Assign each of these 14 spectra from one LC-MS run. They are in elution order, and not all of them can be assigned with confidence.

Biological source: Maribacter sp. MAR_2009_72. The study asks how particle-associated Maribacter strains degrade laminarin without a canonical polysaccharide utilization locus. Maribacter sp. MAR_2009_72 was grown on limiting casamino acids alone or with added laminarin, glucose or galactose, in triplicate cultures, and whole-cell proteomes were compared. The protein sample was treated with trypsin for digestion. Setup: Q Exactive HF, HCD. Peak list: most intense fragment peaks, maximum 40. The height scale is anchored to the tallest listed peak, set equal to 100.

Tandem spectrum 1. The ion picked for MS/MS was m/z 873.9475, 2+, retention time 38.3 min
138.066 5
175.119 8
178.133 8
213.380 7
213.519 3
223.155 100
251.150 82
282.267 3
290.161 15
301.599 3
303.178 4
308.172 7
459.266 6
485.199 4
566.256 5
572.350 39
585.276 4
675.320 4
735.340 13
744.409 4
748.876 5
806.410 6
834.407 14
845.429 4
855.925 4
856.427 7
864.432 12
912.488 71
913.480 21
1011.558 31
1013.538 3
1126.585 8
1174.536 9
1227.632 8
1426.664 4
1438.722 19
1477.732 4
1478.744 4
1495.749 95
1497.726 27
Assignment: HIGPNTDVPAGDIGVGAR isolated at M+1
Confidence: 99%
Next best: none found
Matched peaks: 175.119: y1 | 223.155: a2 | 251.150: b2 | 290.161: b3-18 | 303.178: y3 | 308.172: b3 | 459.266: y5 | 572.350: y6 | 735.340: b7 | 806.410: a8 | 834.407: b8 | 912.488: y10 | 1011.558: y11 | 1126.585: y12 | 1174.536: b12 | 1227.632: y13 | 1438.722: y15 | 1477.732: y16-18 | 1478.744: y16-18 iso1 | 1495.749: y16

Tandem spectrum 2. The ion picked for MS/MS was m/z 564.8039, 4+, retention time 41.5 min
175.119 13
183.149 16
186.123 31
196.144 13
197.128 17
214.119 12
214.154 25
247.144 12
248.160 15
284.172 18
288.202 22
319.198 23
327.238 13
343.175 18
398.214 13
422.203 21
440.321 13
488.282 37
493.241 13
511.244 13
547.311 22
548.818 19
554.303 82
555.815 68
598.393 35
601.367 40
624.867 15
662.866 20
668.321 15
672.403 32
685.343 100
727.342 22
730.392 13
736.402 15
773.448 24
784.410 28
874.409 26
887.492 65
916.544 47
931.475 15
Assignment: KVVISAPSKDAPMFVMGVNHK isolated at M+1
Confidence: 99%
Next best: none found
Matched peaks: 284.172: y2 | 327.238: b3 | 343.175: y6^2 | 398.214: y3 | 440.321: b4 | 548.818: b11^2 | 554.303: y5 | 598.393: b6 | 662.866: b13^2 | 668.321: y6-17 | 685.343: y6 | 736.402: b14^2 | 784.410: y7 | 931.475: y8

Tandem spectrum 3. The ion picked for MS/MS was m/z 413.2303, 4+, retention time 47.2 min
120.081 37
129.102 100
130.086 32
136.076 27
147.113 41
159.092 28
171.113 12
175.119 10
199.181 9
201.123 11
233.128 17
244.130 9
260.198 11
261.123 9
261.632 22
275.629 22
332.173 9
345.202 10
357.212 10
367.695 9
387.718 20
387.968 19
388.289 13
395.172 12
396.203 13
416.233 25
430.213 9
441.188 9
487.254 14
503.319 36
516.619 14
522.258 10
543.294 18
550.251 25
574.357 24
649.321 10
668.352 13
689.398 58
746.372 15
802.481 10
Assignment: TPYEKDLIWDKIK isolated at M+1
Confidence: 99%
Next best: none found
Matched peaks: 129.102: y1-18 | 130.086: y1-17 | 136.076: immonium Y | 147.113: y1 | 159.092: immonium W | 171.113: a2 | 260.198: y2 | 345.202: y5^2 | 357.212: internal-KDL | 387.718: y12^4 | 387.968: y12^4 iso1 | 388.289: y3 | 503.319: y4 | 516.619: y12^3 | 543.294: internal-IWDK | 689.398: y5 | 746.372: internal-PYEKDL | 802.481: y6

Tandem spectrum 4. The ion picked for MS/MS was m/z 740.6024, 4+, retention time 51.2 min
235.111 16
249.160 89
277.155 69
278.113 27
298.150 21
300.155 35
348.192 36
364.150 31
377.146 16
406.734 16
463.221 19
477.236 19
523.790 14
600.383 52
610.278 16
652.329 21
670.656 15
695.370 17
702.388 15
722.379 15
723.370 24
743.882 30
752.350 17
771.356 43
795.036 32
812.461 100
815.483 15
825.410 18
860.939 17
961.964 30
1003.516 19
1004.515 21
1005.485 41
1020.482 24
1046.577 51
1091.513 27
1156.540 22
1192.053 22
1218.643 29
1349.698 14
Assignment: IYAEVAGGGMSSDAYHMTAPHPDGIGVVR isolated at M+1
Confidence: 99%
Next best: none found
Matched peaks: 249.160: a2 | 277.155: b2 | 300.155: internal-AEV | 348.192: b3 | 364.150: internal-YAE | 406.734: y8^2 | 463.221: internal-YAEV | 477.236: b4 | 523.790: y10^2 | 600.383: y6 | 670.656: y19^3 | 743.882: y14^2 | 752.350: y22^3 | 771.356: y23^3 | 795.036: y24^3 | 812.461: y8 | 825.410: y15^2 | 860.939: y16^2 | 961.964: y18^2 | 1005.485: y19^2 | 1046.577: y10 | 1156.540: y23^2 | 1192.053: y24^2 | 1349.698: y13

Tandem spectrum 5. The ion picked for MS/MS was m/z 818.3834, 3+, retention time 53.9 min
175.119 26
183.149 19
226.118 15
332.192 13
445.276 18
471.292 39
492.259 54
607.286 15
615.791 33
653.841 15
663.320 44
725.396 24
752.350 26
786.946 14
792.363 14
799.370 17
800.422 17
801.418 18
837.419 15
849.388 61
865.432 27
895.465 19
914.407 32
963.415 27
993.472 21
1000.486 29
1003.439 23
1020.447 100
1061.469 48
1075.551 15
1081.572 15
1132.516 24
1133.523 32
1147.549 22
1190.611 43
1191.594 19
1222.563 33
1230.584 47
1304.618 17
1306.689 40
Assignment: VMKDFMIQGGDPLGNGQ[Deamidated]GNPGYR isolated at M+1
Confidence: 75%
Next best: VMKDFMIQGGDPLGNGQGN[Deamidated]PGYR isolated at M+1 - 15%
Matched peaks, taking the likeliest candidate: 175.119: y1 | 492.259: y4 | 607.286: y12-17^2 | 615.791: y12^2 | 663.320: y6 | 752.350: b6 | 792.363: y7 | 849.388: y8 | 865.432: b7 | 963.415: y9 | 993.472: b8 | 1003.439: y10-17 | 1020.447: y10 | 1133.523: y11 | 1222.563: b11 | 1230.584: y12

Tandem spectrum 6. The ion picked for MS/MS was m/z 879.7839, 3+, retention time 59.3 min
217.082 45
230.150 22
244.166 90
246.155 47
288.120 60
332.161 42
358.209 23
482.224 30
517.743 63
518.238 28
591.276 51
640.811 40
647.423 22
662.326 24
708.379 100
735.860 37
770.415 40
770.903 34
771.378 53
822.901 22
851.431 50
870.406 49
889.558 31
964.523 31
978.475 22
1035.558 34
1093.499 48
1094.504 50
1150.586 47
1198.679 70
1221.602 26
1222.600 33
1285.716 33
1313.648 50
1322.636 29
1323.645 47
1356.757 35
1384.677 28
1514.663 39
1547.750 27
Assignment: RADGNPNTHAFVASPEITAAIAISGR isolated at M+1
Confidence: 60%
Next best: none found
Matched peaks: 482.224: b9^2 | 517.743: b10^2 | 591.276: b11^2 | 640.811: b12^2 | 1150.586: b23-18^2 | 1198.679: y12 | 1285.716: y13 | 1356.757: y14

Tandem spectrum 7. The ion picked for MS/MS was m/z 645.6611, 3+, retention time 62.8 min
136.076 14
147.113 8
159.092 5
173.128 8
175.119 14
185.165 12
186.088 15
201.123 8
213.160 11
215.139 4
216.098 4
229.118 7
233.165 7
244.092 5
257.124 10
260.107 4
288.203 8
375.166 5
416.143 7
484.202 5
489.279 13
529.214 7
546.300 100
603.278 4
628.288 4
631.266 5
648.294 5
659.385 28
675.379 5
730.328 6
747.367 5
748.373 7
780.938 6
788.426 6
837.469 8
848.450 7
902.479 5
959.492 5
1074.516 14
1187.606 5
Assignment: ANAYDLVLN[Deamidated]GNEIGGGSIR isolated at M+1
Confidence: 90%
Next best: none found
Matched peaks: 136.076: immonium Y | 173.128: internal-SI-28 | 175.119: y1 | 185.165: internal-LV-28 | 186.088: b2 | 201.123: internal-SI | 213.160: internal-LV | 216.098: internal-NE-28 | 229.118: internal-DL | 244.092: internal-NE | 257.124: b3 | 288.203: y2 | 416.143: internal-N[Deamidated]GNE | 489.279: y5 | 546.300: y6 | 648.294: b6 | 659.385: y7 | 747.367: b7 | 748.373: b7 iso1 | 788.426: y8 | 902.479: y9 | 959.492: y10 | 1074.516: y11 | 1187.606: y12

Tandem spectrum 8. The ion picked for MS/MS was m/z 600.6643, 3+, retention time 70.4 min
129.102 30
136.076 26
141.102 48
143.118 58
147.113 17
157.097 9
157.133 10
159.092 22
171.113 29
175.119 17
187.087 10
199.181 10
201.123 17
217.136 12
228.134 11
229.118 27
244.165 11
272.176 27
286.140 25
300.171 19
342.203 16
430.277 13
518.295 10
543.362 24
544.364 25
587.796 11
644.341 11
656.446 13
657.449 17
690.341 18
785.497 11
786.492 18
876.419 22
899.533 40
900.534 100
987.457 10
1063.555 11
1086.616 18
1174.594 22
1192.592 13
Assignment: AVDLLLGLQWGDEGKGK isolated at M+1
Confidence: 99%
Next best: none found
Matched peaks: 129.102: y1-18 | 143.118: a2 | 147.113: y1 | 159.092: immonium W | 171.113: b2 | 286.140: b3 | 342.203: internal-DLL | 518.295: y5 | 587.796: y11^2 | 644.341: y12^2 | 690.341: y7 | 876.419: y8 | 987.457: y9-17 | 1174.594: y11

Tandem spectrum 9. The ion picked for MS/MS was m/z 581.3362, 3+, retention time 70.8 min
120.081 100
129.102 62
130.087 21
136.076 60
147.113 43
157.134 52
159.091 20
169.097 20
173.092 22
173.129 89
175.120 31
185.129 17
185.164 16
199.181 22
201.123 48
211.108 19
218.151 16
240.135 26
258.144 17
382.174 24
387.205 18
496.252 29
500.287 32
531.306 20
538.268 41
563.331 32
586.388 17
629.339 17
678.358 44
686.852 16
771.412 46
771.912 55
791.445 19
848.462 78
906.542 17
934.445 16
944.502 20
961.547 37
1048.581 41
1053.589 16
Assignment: AIPAAFLLDENGVIVAK isolated at M+1
Confidence: 90%
Next best: none found
Matched peaks: 120.081: immonium F | 129.102: y1-18 | 130.087: y1-17 | 147.113: y1 | 157.134: a2 | 185.129: b2 | 201.123: y2-17 | 218.151: y2 | 240.135: internal-PAA | 387.205: internal-PAAF | 500.287: internal-PAAFL | 586.388: y6 | 944.502: y9

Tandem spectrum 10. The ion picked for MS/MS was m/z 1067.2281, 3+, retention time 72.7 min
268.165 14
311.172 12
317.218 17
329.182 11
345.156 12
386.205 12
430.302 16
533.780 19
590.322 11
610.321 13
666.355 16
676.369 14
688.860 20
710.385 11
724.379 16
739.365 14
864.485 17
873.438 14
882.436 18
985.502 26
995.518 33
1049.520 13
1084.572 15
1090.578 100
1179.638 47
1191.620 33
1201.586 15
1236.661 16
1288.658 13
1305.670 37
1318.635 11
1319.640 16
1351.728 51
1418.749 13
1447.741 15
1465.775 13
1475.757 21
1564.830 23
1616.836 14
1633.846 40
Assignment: NTLSHLSELALGGTAVGTGLNTPEGYDVLVAK isolated at M+2
Confidence: 99%
Next best: none found
Matched peaks: 311.172: b3-18 | 317.218: y3 | 329.182: b3 | 386.205: internal-TGLN | 430.302: y4 | 533.780: b10^2 | 590.322: b11^2 | 610.321: b12-17^2 | 666.355: b6 | 688.860: b14-18^2 | 724.379: b15-18^2 | 864.485: y8 | 882.436: b8 | 995.518: b9 | 1049.520: b10-17 | 1090.578: y10 | 1179.638: b11 | 1191.620: y11 | 1236.661: b12 | 1305.670: y12 | 1418.749: y13 | 1447.741: b15-18 | 1465.775: b15 | 1564.830: b16 | 1633.846: y16

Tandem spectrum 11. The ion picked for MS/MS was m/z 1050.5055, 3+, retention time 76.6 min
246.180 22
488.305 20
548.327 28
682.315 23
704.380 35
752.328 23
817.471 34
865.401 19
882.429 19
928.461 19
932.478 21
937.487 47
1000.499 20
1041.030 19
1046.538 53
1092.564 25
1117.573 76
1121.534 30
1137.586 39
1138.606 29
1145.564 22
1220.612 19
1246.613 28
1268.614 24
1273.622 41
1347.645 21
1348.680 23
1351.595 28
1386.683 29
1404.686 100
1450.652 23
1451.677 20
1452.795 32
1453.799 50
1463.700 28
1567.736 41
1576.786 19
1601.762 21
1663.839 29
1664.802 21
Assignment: ANGYSYILGGGDGGSVLYGTEANDLTDEIVK isolated at M+1
Confidence: 90%
Next best: none found
Matched peaks: 246.180: y2 | 488.305: y4 | 704.380: y6 | 752.328: b7-17 | 817.471: y7 | 865.401: b8-17 | 882.429: b8 | 932.478: y8 | 1046.538: y9 | 1117.573: y10 | 1246.613: y11 | 1347.645: y12 | 1351.595: b15-18 | 1386.683: y13-18 | 1404.686: y13 | 1450.652: b16-18 | 1567.736: y14 | 1663.839: y15-17

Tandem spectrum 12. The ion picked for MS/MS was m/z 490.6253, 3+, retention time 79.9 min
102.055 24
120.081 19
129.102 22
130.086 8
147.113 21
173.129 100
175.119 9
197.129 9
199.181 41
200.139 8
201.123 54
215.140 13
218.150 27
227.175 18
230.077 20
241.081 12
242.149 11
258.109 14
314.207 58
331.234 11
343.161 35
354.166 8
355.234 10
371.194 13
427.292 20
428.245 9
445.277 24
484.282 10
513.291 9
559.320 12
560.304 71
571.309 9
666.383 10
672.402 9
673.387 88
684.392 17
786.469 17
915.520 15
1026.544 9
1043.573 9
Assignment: TVLIQELIN[Deamidated]NIAK
Confidence: 98%
Next best: none found
Matched peaks: 102.055: immonium E | 129.102: y1-18 | 130.086: y1-17 | 147.113: y1 | 173.129: a2 | 199.181: internal-LI-28 | 200.139: y2-18 | 201.123: b2 | 218.150: y2 | 227.175: internal-LI | 230.077: internal-N[Deamidated]N | 242.149: internal-IQ | 258.109: internal-QE | 314.207: b3 | 331.234: y3 | 343.161: internal-IN[Deamidated]N | 355.234: internal-LIQ | 371.194: internal-IQE | 427.292: b4 | 445.277: y4 | 513.291: y9-18^2 | 560.304: y5 | 666.383: b6-18 | 673.387: y6 | 684.392: b6 | 786.469: y7 | 915.520: y8 | 1026.544: y9-17 | 1043.573: y9

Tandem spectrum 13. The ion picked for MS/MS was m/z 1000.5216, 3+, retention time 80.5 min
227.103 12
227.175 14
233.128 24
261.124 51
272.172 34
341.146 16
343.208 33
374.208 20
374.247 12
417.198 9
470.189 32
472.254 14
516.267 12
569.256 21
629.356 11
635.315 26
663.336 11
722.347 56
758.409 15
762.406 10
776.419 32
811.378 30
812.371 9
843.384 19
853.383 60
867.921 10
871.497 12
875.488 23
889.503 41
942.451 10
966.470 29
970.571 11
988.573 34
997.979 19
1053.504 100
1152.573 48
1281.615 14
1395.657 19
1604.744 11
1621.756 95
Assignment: ILFVSSELVP[Oxidation]YLPENEVSLMSYEAPR isolated at M+1
Confidence: 90%
Next best: none found
Matched peaks: 227.103: internal-PE | 227.175: b2 | 272.172: y2 | 341.146: internal-PEN | 343.208: y3 | 374.208: internal-YLP | 374.247: b3 | 417.198: internal-SSEL | 470.189: internal-PENE | 472.254: y4 | 569.256: internal-PENEV | 635.315: y5 | 722.347: y6 | 758.409: b7-18 | 776.419: b7 | 811.378: y14^2 | 853.383: y7 | 867.921: y15^2 | 871.497: b8-18 | 889.503: b8 | 966.470: y8 | 988.573: b9 | 1053.504: y9 | 1152.573: y10 | 1281.615: y11 | 1395.657: y12 | 1621.756: y14

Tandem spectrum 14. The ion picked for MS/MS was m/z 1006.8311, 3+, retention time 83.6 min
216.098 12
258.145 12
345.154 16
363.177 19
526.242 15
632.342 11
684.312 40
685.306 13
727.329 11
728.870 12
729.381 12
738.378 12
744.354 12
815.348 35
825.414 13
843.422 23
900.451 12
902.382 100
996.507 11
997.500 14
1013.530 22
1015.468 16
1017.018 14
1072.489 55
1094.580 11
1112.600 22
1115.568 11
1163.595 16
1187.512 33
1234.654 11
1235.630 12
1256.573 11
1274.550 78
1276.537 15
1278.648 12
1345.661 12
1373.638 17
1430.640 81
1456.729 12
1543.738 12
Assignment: TGVNDSGLVGLVFNTIGVSDGISMGTYGMR isolated at M+1
Confidence: 95%
Next best: none found
Matched peaks: 216.098: internal-NT | 258.145: b3 | 363.177: y3 | 526.242: y4 | 684.312: y6 | 727.329: b8-17 | 744.354: b8 | 815.348: y7 | 825.414: b9-18 | 843.422: b9 | 900.451: b10 | 902.382: y8 | 996.507: b11-17 | 1013.530: b11 | 1015.468: y9 | 1072.489: y10 | 1094.580: b12-18 | 1112.600: b12 | 1187.512: y11 | 1274.550: y12 | 1373.638: y13 | 1430.640: y14 | 1456.729: b15-18 | 1543.738: y15